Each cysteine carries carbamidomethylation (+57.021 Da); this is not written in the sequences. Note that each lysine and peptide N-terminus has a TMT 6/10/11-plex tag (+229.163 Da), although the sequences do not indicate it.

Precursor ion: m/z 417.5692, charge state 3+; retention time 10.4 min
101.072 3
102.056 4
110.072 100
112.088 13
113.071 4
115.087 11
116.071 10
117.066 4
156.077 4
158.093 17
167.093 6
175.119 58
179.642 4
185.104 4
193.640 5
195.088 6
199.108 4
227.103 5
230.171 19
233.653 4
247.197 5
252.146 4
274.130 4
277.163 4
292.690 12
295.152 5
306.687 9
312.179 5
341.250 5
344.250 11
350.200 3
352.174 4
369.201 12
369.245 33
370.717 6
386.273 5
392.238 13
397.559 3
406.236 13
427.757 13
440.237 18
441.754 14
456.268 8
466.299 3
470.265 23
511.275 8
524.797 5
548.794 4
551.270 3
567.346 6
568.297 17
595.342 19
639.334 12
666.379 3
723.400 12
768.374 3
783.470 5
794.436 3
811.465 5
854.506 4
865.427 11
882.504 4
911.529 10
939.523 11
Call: RPEAGAAGHR [99%]
Molecular formula: C49[13C]4H88N19[15N]O15; Calculated mass: 1249.6843 Da; Error: +1.2 ppm; Intensity explained: 74%; Cleavages seen: 9 of 9; From protein: Papilin (Papln, Q9EPX2); Position in protein: 808-817; Species: Mus musculus; Observed mass: 1249.686 Da; Order taken from the database: none
Peak annotations: imm(E) 102.056, imm(H) 110.072, imm(R-NH3) 112.088, y1-NH3 158.093, int. GH-CO 167.093, y1 175.119, y3++ 185.104, b1++ 193.640, int. GH 195.088, int. PE-CO 199.108, int. PE 227.103, cleaved tag 230.171, b2-NH3++ 233.653, y2-NH3 295.152, b3++ 306.687, y2 312.179, y3-NH3 352.174, y3 369.201, b5++ 370.717, b1 386.273, b6++ 406.236, y4 440.237, b7++ 441.754, b2-NH3 466.299, b8++ 470.265, y5 511.275, y6-NH3 551.270, y6 568.297, b3-NH3 595.342, y7 639.334, b4-NH3 666.379, b5-NH3 723.400, y8 768.374, a6 783.470, b6-NH3 794.436, b6 811.465, a7 854.506, y9 865.427, b7 882.504, a8 911.529, b8 939.523

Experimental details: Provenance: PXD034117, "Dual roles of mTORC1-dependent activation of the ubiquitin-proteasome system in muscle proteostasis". The sample comes from Mus musculus. Recorded for this sample: material: skeletal muscle. The proteins underwent trypsin digestion. The instrument in this experiment was Q Exactive HF.